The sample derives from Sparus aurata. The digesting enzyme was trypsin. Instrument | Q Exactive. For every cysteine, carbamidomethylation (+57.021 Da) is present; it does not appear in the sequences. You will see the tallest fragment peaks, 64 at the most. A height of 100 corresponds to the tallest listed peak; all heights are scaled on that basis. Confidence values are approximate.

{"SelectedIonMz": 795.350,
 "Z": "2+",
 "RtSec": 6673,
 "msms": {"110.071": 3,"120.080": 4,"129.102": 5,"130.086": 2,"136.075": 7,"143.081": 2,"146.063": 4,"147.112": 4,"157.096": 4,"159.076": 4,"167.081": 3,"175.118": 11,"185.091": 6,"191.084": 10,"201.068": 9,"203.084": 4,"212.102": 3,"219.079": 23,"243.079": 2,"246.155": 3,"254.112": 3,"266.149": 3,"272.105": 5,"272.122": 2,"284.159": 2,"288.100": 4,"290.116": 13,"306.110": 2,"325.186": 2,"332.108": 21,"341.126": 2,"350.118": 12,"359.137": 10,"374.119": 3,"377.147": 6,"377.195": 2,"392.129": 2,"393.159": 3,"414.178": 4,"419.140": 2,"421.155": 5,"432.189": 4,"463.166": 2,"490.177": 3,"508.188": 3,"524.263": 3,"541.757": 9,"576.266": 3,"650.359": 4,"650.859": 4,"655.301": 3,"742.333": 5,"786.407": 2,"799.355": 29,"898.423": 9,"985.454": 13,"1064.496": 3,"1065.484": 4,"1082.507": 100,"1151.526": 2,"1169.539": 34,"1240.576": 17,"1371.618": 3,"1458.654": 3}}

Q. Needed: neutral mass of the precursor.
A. Applying (m/z − 1.00728) × 2 yields 1588.685 Da.

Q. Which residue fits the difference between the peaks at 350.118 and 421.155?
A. With a residue mass of 71.037, alanine (A) matches the gap of 71.037.

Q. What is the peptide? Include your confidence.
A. MSMASPSVGSMFMAR
Estimated confidence: 99%

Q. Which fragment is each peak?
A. [(175.118, "y1"), (246.155, "y2"), (377.195, "y3"), (524.263, "y4"), (655.301, "y5"), (742.333, "y6"), (799.355, "y7"), (898.423, "y8"), (985.454, "y9"), (1082.507, "y10"), (541.757, "y10++"), (1169.539, "y11"), (1240.576, "y12"), (1371.618, "y13"), (1458.654, "y14"), (219.079, "b2"), (350.118, "b3"), (421.155, "b4"), (508.188, "b5"), (1064.496, "y10-H2O"), (1065.484, "y10-NH3"), (1151.526, "y11-H2O"), (576.266, "y11-H2O++"), (201.068, "b2-H2O"), (332.108, "b3-H2O"), (490.177, "b5-H2O"), (191.084, "a2"), (393.159, "a4"), (129.102, "int. VG-CO"), (157.096, "int. VG"), (159.076, "int. AS"), (167.081, "int. SP-H2O"), (185.091, "int. SP"), (203.084, "int. MA"), (254.112, "int. SPS-H2O"), (266.149, "int. PSV-H2O"), (272.105, "int. SMA-H2O"), (272.122, "int. SPS"), (284.159, "int. PSV"), (290.116, "int. SMA"), (377.147, "int. SMAS"), (120.080, "imm F")]

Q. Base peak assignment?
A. It is y10 at m/z 1082.507: the last 10 residues (PSVGSMFMAR), charge 1+.

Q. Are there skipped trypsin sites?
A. No site was missed.

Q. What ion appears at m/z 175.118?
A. m/z 175.118 is y1: the last residue (R), charge 1+.

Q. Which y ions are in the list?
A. y1, y2, y3, y4, y5, y6, y7, y8, y9, y10, y11, y12, y13 and y14.